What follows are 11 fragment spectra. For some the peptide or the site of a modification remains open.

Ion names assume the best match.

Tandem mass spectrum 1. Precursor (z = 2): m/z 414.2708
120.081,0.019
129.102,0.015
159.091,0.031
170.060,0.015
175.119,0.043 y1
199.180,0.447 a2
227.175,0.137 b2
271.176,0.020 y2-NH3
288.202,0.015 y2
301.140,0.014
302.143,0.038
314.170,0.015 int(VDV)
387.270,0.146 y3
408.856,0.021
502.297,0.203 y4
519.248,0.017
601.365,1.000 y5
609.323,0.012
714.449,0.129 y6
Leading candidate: LIVDVIR
ID confidence: 90%
Calculated monoisotopic mass: 826.5276 Da; Precursor mass error: -0.7 ppm; Bonds covered: 6 of 6

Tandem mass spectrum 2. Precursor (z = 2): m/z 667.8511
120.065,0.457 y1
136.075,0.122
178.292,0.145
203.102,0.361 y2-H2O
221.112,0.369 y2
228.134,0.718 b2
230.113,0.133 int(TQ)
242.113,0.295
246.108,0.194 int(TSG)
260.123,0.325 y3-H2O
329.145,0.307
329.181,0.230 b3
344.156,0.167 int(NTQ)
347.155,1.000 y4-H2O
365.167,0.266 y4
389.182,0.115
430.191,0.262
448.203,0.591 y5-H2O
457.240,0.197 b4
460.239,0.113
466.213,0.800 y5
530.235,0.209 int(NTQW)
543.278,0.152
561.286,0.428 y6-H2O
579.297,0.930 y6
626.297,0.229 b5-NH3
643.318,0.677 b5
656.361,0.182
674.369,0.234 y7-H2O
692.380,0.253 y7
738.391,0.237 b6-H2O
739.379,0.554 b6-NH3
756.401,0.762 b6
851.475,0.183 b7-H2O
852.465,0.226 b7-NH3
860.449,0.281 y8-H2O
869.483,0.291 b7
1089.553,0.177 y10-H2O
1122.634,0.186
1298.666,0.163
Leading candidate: INTQWLLTSGTT
ID confidence: 99%
Calculated monoisotopic mass: 1333.6878 Da; Precursor mass error: -0.1 ppm; Bonds covered: 9 of 11; Organism: Streptomyces avidinii; Termini: one end was not made by the enzyme

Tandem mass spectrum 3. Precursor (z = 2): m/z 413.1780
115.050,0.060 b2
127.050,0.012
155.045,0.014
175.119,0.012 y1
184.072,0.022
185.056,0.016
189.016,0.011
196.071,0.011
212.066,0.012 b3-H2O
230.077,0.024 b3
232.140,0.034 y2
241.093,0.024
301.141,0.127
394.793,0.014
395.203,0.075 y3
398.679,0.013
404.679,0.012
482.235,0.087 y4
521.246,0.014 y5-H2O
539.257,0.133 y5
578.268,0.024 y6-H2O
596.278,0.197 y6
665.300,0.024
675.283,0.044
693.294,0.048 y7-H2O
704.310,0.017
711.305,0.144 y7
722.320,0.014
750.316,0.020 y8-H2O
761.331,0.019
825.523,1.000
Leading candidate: GGS[+27.9949]GGSYGR
ID confidence: 90%
Calculated monoisotopic mass: 824.3413 Da; Precursor mass error: +0.2 ppm; Bonds covered: 7 of 8; Organism: Homo sapiens

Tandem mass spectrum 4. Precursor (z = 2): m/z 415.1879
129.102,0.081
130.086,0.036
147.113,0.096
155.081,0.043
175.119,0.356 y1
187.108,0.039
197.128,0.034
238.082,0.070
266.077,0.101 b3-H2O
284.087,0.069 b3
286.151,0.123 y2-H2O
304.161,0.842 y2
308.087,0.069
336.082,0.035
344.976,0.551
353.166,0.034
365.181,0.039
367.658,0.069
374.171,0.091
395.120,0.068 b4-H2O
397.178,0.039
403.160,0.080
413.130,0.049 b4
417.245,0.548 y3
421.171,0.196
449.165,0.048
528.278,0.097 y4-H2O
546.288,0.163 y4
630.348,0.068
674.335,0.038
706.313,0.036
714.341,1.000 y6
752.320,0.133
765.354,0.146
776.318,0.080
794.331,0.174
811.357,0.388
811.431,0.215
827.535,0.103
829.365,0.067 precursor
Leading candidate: DQ[-17.0265]GELER
ID confidence: 70%

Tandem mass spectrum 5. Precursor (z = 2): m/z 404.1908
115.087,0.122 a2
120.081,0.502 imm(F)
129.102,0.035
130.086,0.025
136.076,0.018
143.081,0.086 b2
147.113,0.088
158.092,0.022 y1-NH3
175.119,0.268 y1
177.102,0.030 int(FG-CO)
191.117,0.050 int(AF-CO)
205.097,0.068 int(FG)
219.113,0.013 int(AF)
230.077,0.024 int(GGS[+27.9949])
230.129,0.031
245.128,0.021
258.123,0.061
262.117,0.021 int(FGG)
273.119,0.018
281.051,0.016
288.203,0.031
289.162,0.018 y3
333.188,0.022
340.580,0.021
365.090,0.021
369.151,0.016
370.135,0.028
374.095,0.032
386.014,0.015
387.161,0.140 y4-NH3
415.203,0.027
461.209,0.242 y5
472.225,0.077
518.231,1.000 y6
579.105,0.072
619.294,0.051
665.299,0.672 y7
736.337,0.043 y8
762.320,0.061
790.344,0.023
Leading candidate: AAFGGS[+27.9949]GGR
ID confidence: 90%
Calculated monoisotopic mass: 806.3671 Da; Precursor mass error: -0.1 ppm; Bonds covered: 6 of 8; Organism: Homo sapiens

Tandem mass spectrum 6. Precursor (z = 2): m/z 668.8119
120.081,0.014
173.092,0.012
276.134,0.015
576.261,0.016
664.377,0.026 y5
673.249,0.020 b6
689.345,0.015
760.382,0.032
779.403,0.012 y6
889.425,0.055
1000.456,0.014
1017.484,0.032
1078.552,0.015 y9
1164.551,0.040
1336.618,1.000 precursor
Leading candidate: M[+15.9949]E[-18.0106]DALDNYVIR
ID confidence: 40%

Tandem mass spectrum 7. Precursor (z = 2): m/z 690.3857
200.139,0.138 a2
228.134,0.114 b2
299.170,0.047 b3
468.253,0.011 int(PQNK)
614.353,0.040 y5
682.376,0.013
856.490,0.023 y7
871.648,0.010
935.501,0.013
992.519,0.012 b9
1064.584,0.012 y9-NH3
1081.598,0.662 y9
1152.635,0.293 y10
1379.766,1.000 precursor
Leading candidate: [+57.0215]-GLAPQNKPELQK
ID confidence: 35%

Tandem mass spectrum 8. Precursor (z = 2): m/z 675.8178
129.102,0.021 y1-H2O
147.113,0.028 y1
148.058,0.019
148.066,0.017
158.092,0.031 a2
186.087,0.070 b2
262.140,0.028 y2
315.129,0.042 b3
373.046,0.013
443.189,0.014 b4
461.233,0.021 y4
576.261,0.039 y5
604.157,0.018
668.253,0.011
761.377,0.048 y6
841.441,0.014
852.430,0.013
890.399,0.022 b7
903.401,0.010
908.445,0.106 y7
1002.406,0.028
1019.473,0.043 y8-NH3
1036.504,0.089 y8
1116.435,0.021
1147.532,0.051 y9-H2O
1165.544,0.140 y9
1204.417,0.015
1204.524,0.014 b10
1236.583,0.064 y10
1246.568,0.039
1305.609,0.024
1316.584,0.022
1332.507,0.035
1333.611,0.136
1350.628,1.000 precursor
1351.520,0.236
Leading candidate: NAEQFK[+57.0215]DQADK
ID confidence: 75%

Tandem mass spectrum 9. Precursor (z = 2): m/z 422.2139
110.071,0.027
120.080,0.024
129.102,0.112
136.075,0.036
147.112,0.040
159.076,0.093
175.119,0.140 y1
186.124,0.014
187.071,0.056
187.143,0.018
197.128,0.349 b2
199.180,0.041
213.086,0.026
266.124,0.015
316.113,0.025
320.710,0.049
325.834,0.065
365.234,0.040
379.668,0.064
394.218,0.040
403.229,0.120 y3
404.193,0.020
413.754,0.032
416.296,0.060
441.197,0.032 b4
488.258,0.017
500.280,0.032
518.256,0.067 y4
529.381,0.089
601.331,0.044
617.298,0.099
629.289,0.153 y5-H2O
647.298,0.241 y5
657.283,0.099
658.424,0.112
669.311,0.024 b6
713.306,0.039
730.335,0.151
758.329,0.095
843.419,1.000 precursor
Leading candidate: T[-18.0106]LEDLDR
ID confidence: 85%
Calculated monoisotopic mass: 842.4134 Da; Precursor mass error: -0.2 ppm; Bonds covered: 4 of 6

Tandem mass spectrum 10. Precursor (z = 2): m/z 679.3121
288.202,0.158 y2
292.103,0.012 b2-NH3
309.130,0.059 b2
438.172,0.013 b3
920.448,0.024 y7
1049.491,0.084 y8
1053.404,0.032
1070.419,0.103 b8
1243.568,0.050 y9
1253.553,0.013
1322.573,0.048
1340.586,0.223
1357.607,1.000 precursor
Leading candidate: NH[+57.0215]EEEMKDLR
ID confidence: 35%

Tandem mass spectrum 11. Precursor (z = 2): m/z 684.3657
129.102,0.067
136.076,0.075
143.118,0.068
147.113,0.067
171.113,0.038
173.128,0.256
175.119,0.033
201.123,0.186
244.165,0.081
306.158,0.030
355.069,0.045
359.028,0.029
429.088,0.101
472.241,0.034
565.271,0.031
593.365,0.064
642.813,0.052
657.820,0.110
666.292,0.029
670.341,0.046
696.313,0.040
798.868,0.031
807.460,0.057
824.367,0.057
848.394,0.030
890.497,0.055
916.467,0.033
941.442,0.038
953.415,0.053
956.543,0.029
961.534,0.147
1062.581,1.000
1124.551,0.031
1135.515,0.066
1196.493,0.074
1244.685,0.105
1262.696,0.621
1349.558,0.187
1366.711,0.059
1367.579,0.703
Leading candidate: unassigned

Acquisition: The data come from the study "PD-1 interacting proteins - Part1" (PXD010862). The sample originates from Mus musculus. The study identifies proteins interacting with the coinhibitory receptor PD-1 in primary mouse CD4+ effector T cells by affinity purification of endogenously Twin-Strep-tagged PD-1 followed by mass spectrometry. Cells from PD-1-OST knock-in mice and from wild-type control mice were left unstimulated or treated with pervanadate for 2, 5 or 15 min, in three independent biological replicates. Digestion: trypsin. Note that the instrument was Orbitrap Fusion Lumos. Fragments with a clear isotope pattern were recalculated as singly charged ions.